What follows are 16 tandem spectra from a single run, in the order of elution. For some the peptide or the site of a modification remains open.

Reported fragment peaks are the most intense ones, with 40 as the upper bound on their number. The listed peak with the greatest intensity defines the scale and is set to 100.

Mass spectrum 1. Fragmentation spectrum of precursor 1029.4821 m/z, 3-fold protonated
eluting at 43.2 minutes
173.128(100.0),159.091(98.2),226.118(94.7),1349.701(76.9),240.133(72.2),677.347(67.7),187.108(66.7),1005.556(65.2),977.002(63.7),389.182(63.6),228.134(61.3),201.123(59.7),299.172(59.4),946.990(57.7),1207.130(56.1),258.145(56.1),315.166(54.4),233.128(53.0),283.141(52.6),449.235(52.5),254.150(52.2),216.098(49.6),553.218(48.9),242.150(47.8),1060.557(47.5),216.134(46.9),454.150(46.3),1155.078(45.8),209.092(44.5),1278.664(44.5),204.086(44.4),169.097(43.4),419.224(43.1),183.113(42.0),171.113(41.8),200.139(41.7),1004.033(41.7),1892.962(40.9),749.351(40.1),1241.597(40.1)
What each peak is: 159.091 -> y_3-H2O(2+), 216.098 -> int GGT, 216.134 -> y_2-H2O, 228.134 -> int IGG, 449.235 -> y_4, 677.347 -> y_6, 946.990 -> y_18(2+), 1005.556 -> y_9, 1060.557 -> y_20(2+), 1241.597 -> y_23(2+), 1278.664 -> y_11, 1349.701 -> y_12, 1892.962 -> y_18
Peptide matches:
- EGIC[Carbamidomethyl]GSC[Carbamidomethyl]AMNIGGTNTLAC[Carbamidomethyl]ISKIDINTSK as its M+1 isotope [75%]
- EGIC[Carbamidomethyl]GSC[Carbamidomethyl]AMN[Deamidated]IGGTNTLAC[Carbamidomethyl]ISKIDINTSK [10%]
Either deamidation, or the instrument picked a heavier isotope.

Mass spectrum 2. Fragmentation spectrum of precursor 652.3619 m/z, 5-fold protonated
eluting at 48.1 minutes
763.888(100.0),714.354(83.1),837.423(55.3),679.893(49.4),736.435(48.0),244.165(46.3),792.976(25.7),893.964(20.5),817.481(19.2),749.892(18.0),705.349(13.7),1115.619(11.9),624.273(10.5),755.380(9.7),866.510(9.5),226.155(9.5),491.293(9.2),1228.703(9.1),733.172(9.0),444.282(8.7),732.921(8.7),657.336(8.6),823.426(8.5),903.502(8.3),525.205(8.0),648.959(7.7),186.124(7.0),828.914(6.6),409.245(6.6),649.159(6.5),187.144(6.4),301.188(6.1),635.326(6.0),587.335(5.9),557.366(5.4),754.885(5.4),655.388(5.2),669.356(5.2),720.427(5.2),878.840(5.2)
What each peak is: 186.124 -> int GK, 226.155 -> y_2-H2O, 244.165 -> y_2, 409.245 -> y_7(2+), 444.282 -> y_4, 491.293 -> y_13(3+), 525.205 -> b_5, 557.366 -> y_5, 587.335 -> y_10(2+), 624.273 -> b_6, 648.959 -> precursor-NH3(5+), 649.159 -> precursor-NH3(5+)+i, 657.336 -> b_12(2+), 679.893 -> y_12(2+), 705.349 -> b_13-H2O(2+), 714.354 -> b_13(2+), 720.427 -> y_6, 736.435 -> y_13(2+), 754.885 -> b_14-H2O(2+), 755.380 -> b_14-NH3(2+), 763.888 -> b_14(2+), 792.976 -> y_14(2+), 817.481 -> y_7, 828.914 -> b_15-NH3(2+), 837.423 -> b_15(2+), 866.510 -> y_15(2+), 878.840 -> y_23(3+), 893.964 -> b_16(2+)
Peptide matches:
- DSQGHVFATRLTNVFIIGKGNK[Carbamidomethyl]PYISLPK [60%]
- DSQGHVFATRLTNVFIIGK[Carbamidomethyl]GNKPYISLPK [10%]
Too few site-determining ions to place the modification firmly.

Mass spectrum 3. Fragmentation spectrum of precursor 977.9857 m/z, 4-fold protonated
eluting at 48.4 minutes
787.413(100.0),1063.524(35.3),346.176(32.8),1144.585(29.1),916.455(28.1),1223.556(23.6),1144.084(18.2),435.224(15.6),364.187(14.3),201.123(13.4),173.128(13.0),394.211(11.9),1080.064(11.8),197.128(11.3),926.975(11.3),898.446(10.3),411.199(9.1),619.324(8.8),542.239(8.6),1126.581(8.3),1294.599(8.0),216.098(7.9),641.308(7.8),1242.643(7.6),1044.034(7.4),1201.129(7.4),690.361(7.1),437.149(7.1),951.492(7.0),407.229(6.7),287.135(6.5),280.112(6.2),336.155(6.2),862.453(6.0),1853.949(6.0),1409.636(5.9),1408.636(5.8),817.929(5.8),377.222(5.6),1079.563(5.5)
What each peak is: 173.128 -> a_2, 197.128 -> int PV, 201.123 -> b_2, 216.098 -> int TN, 287.135 -> int TNA, 336.155 -> int TYA, 346.176 -> b_3-H2O, 364.187 -> b_3, 377.222 -> y_3, 394.211 -> y_7(2+), 407.229 -> a_4, 411.199 -> int PANQ, 435.224 -> b_4, 437.149 -> int C[Carbamidomethyl]FE, 542.239 -> int PANQM, 619.324 -> y_5, 641.308 -> int PANQMV, 690.361 -> y_6, 787.413 -> y_7, 898.446 -> y_8-H2O, 916.455 -> y_8, 1063.524 -> y_9, 1079.563 -> b_20(2+), 1080.064 -> b_20(2+)+i, 1144.084 -> b_21(2+), 1144.585 -> b_21(2+)+i, 1223.556 -> y_10, 1242.643 -> b_23-NH3(2+), 1294.599 -> y_11, 1408.636 -> y_12, 1409.636 -> y_12+i
Peptide matches:
- VTYAPVISAEKAYHEQLSVAEITNAC[Carbamidomethyl]FEPANQMVK [90%]
Modified residues: carbamidomethylation on C26; Monoisotopic mass: 3907.9125 Da; Cleavages seen: 14 of 34

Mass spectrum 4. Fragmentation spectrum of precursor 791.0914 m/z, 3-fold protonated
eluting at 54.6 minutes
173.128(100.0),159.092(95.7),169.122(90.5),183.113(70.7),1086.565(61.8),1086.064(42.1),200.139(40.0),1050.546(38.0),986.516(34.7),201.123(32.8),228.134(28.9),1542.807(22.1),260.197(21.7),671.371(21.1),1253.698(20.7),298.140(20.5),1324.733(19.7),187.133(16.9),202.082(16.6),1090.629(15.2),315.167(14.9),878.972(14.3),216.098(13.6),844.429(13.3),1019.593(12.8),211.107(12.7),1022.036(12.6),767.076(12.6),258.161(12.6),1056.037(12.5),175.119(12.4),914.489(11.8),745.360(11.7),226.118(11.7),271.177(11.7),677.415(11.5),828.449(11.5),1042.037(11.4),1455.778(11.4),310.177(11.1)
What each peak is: 173.128 -> int LS-CO, 183.113 -> b_2-NH3, 200.139 -> b_2, 201.123 -> int LS, 216.098 -> int AGS, 260.197 -> y_2, 271.177 -> b_3, 767.076 -> y_24(3+), 828.449 -> b_10, 878.972 -> y_17(2+), 914.489 -> y_18(2+), 986.516 -> y_20(2+), 1019.593 -> y_10, 1022.036 -> y_21(2+), 1042.037 -> y_22-NH3(2+), 1050.546 -> y_22(2+), 1056.037 -> b_23(2+), 1086.064 -> y_23(2+), 1086.565 -> y_23(2+)+i, 1090.629 -> y_11, 1253.698 -> y_12, 1324.733 -> y_13, 1455.778 -> y_14, 1542.807 -> y_15
Peptide matches:
- AKAGAGSATLSMAYAGARFAGSLLK as its M+1 isotope [99%]
Modified residues: none; Monoisotopic mass: 2369.2525 Da; Cleavages seen: 14 of 24

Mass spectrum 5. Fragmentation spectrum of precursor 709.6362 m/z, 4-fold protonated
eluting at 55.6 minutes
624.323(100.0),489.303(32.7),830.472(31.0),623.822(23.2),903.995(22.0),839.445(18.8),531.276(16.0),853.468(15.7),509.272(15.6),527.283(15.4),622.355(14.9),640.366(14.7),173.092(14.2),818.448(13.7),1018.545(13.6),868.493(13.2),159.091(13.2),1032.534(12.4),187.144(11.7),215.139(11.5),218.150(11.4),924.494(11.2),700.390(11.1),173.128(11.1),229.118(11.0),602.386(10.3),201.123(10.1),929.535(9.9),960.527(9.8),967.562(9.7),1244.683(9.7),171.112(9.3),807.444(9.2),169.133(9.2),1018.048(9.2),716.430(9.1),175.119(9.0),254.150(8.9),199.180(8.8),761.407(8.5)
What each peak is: 173.092 -> b_2, 201.123 -> y_2-NH3, 218.150 -> y_2, 489.303 -> y_5, 527.283 -> b_6-H2O, 602.386 -> y_6, 640.366 -> b_7-H2O, 716.430 -> y_7, 830.472 -> y_8, 839.445 -> b_17(2+), 924.494 -> y_18(2+), 929.535 -> y_9, 1032.534 -> y_20(2+), 1244.683 -> y_12
Peptide matches:
- TAGTLTIIDTGIGM[Oxidation]TKSDLVNNLGTIAK as its M+1 isotope [90%]
Modified residues: oxidation on M14; Monoisotopic mass: 2833.5107 Da; Cleavages seen: 11 of 27

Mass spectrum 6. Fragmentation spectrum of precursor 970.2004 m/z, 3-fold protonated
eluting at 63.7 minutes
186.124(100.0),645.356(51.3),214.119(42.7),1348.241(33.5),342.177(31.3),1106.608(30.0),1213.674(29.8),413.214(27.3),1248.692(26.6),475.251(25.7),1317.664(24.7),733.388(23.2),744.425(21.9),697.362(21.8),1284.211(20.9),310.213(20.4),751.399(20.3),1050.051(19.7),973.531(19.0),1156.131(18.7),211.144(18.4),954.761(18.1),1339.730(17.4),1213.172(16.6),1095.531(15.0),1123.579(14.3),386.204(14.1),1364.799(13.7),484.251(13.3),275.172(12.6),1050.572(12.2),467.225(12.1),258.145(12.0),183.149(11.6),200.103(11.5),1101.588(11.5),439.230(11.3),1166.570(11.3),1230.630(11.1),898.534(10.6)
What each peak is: 186.124 -> a_2, 200.103 -> int QA, 214.119 -> b_2, 258.145 -> y_2-NH3, 275.172 -> y_2, 342.177 -> b_3, 386.204 -> y_3-H2O, 413.214 -> b_4, 467.225 -> b_5-NH3, 475.251 -> y_4, 484.251 -> b_5, 645.356 -> y_6, 697.362 -> b_7, 744.425 -> y_7, 973.531 -> y_9, 1101.588 -> y_10, 1213.172 -> y_22(2+), 1213.674 -> y_22(2+)+i, 1230.630 -> y_11, 1248.692 -> y_23(2+), 1284.211 -> y_24(2+), 1317.664 -> y_12, 1339.730 -> y_25-NH3(2+), 1348.241 -> y_25(2+), 1364.799 -> b_13
Peptide matches:
- [Carbamidomethyl]-GVQAANVLLTRIAQVSEQTQVGLAEQK [75%]

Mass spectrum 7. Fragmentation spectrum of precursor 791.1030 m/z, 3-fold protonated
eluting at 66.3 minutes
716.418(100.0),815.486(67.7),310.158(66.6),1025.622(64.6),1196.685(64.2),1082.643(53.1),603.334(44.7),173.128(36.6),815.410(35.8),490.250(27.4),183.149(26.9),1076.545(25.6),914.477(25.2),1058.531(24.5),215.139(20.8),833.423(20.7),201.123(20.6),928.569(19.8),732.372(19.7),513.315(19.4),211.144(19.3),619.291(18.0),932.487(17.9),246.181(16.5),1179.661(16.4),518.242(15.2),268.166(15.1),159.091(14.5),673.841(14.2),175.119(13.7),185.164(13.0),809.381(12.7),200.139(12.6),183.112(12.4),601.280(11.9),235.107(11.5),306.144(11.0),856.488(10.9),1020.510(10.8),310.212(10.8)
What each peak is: 173.128 -> int TV-CO, 183.112 -> int TV-H2O, 183.149 -> int PL-CO, 201.123 -> int TV, 211.144 -> int PL, 215.139 -> b_2, 246.181 -> y_2, 268.166 -> int GPL, 310.212 -> int PLV, 490.250 -> y_4, 513.315 -> y_9(2+), 518.242 -> int YK[Biotin], 601.280 -> int TYK[Biotin]-H2O, 603.334 -> y_5, 619.291 -> int TYK[Biotin], 673.841 -> b_11(2+), 716.418 -> y_6, 732.372 -> b_4, 815.410 -> b_5-H2O, 815.486 -> y_7, 833.423 -> b_5, 914.477 -> b_6-H2O, 928.569 -> y_8, 932.487 -> b_6, 1025.622 -> y_9, 1058.531 -> b_8-H2O, 1076.545 -> b_8, 1082.643 -> y_10, 1179.661 -> y_11-NH3, 1196.685 -> y_11
Peptide matches:
- LTYK[Biotin]TVSGVNGPLVILDEVK [90%]
Modified residues: biotinylation on K4; Monoisotopic mass: 2370.2869 Da; Cleavages seen: 14 of 19

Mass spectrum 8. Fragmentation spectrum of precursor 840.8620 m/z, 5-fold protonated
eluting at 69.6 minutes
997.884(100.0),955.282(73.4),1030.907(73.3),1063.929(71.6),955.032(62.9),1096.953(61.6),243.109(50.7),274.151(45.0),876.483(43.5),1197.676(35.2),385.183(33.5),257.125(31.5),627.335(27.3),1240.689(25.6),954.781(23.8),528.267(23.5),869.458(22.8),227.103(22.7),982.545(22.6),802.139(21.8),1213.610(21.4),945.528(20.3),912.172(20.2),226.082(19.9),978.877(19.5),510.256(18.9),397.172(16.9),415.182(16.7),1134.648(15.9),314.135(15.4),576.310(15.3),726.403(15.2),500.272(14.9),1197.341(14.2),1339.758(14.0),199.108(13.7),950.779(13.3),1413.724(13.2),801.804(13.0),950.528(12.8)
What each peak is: 199.108 -> int PE-CO, 227.103 -> int PE, 243.109 -> int NQ, 257.125 -> b_3, 314.135 -> int PES, 385.183 -> b_4, 415.182 -> int PEST, 528.267 -> int PESTI, 576.310 -> y_5, 627.335 -> int PESTIV, 801.804 -> y_21(3+), 802.139 -> y_21(3+)+i, 869.458 -> y_7, 876.483 -> y_15(2+), 912.172 -> y_24(3+), 978.877 -> y_26(3+), 982.545 -> y_8, 997.884 -> y_27(3+), 1030.907 -> y_28(3+), 1063.929 -> y_29(3+), 1096.953 -> y_30(3+), 1134.648 -> y_31(3+), 1197.341 -> y_33(3+), 1197.676 -> y_33(3+)+i, 1213.610 -> y_10, 1413.724 -> y_12
Peptide matches:
- AANQPESTIVVVGTVTDDARLLVVPKLTVC[Carbamidomethyl]ALH[Carbamidomethyl]VTQTAR [40%]

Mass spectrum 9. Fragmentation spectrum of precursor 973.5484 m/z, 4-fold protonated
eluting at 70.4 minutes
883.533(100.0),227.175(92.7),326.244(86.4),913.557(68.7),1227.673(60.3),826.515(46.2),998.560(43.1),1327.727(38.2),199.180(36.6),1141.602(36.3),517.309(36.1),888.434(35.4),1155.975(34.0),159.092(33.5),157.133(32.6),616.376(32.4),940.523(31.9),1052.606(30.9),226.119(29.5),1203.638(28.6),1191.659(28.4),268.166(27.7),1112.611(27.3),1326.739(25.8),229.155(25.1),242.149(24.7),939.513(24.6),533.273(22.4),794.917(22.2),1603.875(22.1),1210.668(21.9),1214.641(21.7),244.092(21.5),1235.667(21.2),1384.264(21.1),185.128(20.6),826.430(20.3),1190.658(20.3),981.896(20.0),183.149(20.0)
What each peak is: 157.133 -> a_2, 185.128 -> b_2, 268.166 -> int LPG, 517.309 -> y_4, 616.376 -> y_5, 826.515 -> y_7, 883.533 -> y_8, 939.513 -> b_10, 940.523 -> b_10+i, 998.560 -> y_9, 1052.606 -> b_21(2+), 1227.673 -> y_12, 1326.739 -> y_13
Peptide matches:
- ALPGLGTTIDAILINGKLREGQTMVVAGTDGPIVTQIR as its M+2 isotope [80%]
- ALPGLGTTIDAILIN[Deamidated]GKLREGQTMVVAGTDGPIVTQIR as its M+1 isotope [5%]
Either deamidation, or the instrument picked a heavier isotope.

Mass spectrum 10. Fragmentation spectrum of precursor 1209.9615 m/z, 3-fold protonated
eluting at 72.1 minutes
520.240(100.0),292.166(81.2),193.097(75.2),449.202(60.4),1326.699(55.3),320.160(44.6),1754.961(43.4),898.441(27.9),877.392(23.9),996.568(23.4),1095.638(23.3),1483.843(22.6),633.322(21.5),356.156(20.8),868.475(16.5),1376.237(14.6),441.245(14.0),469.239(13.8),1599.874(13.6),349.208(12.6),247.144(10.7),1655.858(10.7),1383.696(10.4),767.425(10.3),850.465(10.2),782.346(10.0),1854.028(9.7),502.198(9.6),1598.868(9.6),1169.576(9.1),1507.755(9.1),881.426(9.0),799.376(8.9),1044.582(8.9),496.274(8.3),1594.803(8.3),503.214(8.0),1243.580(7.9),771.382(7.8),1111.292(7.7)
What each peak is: 193.097 -> a_1, 292.166 -> a_2, 320.160 -> b_2, 356.156 -> int PSGN, 449.202 -> b_3, 469.239 -> int PSGNI, 496.274 -> y_4, 520.240 -> b_4, 633.322 -> b_5, 767.425 -> y_7, 850.465 -> y_8-H2O, 868.475 -> y_8, 877.392 -> b_7, 996.568 -> y_9, 1095.638 -> y_10, 1326.699 -> y_25(2+), 1376.237 -> y_26(2+), 1483.843 -> y_13, 1598.868 -> y_14, 1599.874 -> y_14+i, 1754.961 -> y_16, 1854.028 -> y_17
Peptide matches:
- [Carbamidomethyl]-YVEAIEDVPSGNIC[Carbamidomethyl]GLVGVDQFLVKTGTITTFK [40%]

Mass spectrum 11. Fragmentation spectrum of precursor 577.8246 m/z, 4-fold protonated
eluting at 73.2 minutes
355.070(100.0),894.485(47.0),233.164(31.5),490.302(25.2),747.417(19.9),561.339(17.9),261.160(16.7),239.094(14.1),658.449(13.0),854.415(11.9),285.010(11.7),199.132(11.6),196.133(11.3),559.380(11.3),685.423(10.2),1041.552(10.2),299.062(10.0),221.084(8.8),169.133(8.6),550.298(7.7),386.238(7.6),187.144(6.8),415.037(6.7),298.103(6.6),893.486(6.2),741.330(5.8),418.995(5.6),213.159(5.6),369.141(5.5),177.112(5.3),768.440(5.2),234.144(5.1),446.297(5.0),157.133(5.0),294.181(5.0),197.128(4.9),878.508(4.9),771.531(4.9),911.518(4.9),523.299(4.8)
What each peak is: 386.238 -> y_4, 523.299 -> y_5, 878.508 -> y_8
Peptide matches:
- ATISNDGATIMKLLEIIHPAAK as its M+1 isotope [60%]

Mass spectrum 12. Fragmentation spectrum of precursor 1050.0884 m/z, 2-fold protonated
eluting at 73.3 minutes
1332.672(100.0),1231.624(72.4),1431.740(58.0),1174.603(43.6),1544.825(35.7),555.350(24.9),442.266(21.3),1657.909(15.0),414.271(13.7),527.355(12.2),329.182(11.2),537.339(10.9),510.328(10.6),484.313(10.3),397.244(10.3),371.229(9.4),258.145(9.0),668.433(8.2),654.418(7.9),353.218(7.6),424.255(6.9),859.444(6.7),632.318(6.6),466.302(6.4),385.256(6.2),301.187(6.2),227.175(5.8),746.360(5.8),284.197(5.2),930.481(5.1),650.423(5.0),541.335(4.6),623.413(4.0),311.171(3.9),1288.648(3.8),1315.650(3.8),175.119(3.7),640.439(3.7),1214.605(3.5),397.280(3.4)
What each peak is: 175.119 -> y_1, 227.175 -> int LL, 258.145 -> int SGL, 284.197 -> int GLL, 301.187 -> a_4, 311.171 -> b_4-H2O, 329.182 -> b_4, 371.229 -> int SGLL, 385.256 -> y_3, 397.280 -> int GLLL, 414.271 -> a_5, 424.255 -> b_5-H2O, 442.266 -> b_5, 527.355 -> a_6, 537.339 -> b_6-H2O, 555.350 -> b_6, 632.318 -> y_5, 640.439 -> a_7, 650.423 -> b_7-H2O, 668.433 -> b_7, 746.360 -> y_6, 859.444 -> y_7, 930.481 -> y_8, 1174.603 -> y_10, 1214.605 -> y_11-NH3, 1231.624 -> y_11, 1315.650 -> y_12-NH3, 1332.672 -> y_12, 1431.740 -> y_13, 1544.825 -> y_14, 1657.909 -> y_15
Peptide matches:
- LASGLLLVTGPFALNSC[Carbamidomethyl]PLR [99%]
Modified residues: carbamidomethylation on C17; Monoisotopic mass: 2098.1609 Da; Cleavages seen: 13 of 19

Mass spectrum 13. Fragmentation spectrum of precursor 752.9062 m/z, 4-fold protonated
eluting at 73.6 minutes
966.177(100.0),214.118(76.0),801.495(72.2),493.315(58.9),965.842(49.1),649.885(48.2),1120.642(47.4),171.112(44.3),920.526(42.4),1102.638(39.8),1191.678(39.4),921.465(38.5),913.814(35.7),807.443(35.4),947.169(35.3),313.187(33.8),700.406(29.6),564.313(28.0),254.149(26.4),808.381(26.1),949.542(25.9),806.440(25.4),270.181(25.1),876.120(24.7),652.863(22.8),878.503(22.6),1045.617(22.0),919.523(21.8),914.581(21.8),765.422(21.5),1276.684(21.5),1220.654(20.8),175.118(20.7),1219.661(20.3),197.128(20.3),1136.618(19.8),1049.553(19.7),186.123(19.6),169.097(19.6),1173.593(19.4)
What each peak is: no ion series assigned
Peptide matches: no peptide assigned

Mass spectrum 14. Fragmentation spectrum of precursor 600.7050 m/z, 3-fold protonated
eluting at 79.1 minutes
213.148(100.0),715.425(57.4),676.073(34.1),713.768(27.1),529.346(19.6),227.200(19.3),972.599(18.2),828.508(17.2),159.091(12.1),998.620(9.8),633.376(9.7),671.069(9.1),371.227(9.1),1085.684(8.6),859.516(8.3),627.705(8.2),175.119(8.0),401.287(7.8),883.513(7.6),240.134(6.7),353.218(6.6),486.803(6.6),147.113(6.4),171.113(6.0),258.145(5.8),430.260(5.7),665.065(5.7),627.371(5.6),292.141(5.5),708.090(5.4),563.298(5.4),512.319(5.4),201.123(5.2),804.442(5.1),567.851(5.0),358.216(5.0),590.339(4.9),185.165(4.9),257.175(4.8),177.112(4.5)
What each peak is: 159.091 -> imm. W, 175.119 -> y_1, 358.216 -> y_5(2+), 401.287 -> y_3, 430.260 -> b_8(2+), 486.803 -> b_9(2+), 512.319 -> y_4-NH3, 529.346 -> y_4, 590.339 -> b_5, 715.425 -> y_5, 828.508 -> y_6, 859.516 -> b_8, 972.599 -> b_9, 998.620 -> y_8, 1085.684 -> b_10
Peptide matches:
- [Carbamidomethyl]-GKPHLVLGLLWQIIR [35%]
- GKPH[Carbamidomethyl]LVLGLLWQIIR [20%]
- GK[Carbamidomethyl]PHLVLGLLWQIIR [15%]
Too few site-determining ions to place the modification firmly.

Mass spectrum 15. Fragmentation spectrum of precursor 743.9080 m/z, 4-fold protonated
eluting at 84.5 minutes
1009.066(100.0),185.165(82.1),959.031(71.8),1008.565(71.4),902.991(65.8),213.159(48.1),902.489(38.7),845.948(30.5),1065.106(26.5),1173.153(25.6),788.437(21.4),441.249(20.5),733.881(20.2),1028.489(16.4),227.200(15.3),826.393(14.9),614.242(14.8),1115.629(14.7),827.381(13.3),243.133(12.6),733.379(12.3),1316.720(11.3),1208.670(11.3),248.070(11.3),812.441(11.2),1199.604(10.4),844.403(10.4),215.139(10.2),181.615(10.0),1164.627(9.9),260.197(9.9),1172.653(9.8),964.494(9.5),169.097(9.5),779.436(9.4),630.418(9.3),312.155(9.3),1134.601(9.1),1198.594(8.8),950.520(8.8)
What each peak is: 185.165 -> a_2, 213.159 -> b_2, 215.139 -> int TL, 243.133 -> int LE, 441.249 -> y_3, 779.436 -> y_13-H2O(2+), 788.437 -> y_13(2+), 826.393 -> b_8-H2O, 827.381 -> b_8-NH3, 844.403 -> b_8, 845.948 -> y_14(2+), 902.489 -> y_15(2+), 902.991 -> y_15(2+)+i, 950.520 -> y_16-NH3(2+), 959.031 -> y_16(2+), 1008.565 -> y_17(2+), 1009.066 -> y_17(2+)+i, 1065.106 -> y_18(2+), 1115.629 -> y_19(2+), 1172.653 -> y_20(2+), 1173.153 -> y_20(2+)+i
Peptide matches:
- VLETDANTLVLLDNLAIRETHSIFFK [90%]
Modified residues: none; Monoisotopic mass: 2971.6019 Da; Cleavages seen: 10 of 25

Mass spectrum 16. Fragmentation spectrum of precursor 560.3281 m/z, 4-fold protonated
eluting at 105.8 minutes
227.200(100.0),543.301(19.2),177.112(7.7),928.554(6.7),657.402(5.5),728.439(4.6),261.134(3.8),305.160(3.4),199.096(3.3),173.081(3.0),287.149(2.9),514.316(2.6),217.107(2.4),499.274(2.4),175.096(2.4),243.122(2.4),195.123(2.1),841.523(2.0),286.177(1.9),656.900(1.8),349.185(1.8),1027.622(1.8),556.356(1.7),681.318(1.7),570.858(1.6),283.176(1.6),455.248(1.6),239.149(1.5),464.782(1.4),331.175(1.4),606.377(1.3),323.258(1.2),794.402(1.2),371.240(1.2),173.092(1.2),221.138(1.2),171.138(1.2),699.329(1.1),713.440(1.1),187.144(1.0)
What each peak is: 371.240 -> y_3, 464.782 -> y_9(2+), 514.316 -> y_10(2+), 556.356 -> y_5, 570.858 -> y_11(2+), 606.377 -> y_12(2+), 656.900 -> y_13(2+), 657.402 -> y_6, 681.318 -> b_8-H2O, 699.329 -> b_8, 713.440 -> y_14(2+), 728.439 -> y_7, 794.402 -> b_9-H2O, 841.523 -> y_8, 928.554 -> y_9, 1027.622 -> y_10
Peptide matches:
- DGPSAGITIITALVSLATGKPVR as its M+1 isotope [99%]
Modified residues: none; Monoisotopic mass: 2236.2791 Da; Cleavages seen: 12 of 22

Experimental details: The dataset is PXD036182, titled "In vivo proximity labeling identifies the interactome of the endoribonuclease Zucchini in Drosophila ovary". Organism of origin: Drosophila melanogaster. Ovaries lysed in SDS, acetone precipitated, urea denatured, reduced, alkylated, trypsin digested; biotinylated peptides enriched on streptavidin beads and eluted with acetonitrile/TFA; label-free LC-MS/MS on Orbitrap Eclipse. Recorded for this sample: material: ovary; genotype: transgenic Zucchini-TurboID; treatment: bait: Zucchini-TurboID; extract: streptavidin-enriched biotinylated peptides. Proteolysis was carried out with trypsin. The instrument was Orbitrap Eclipse, and the fragmentation method was HCD.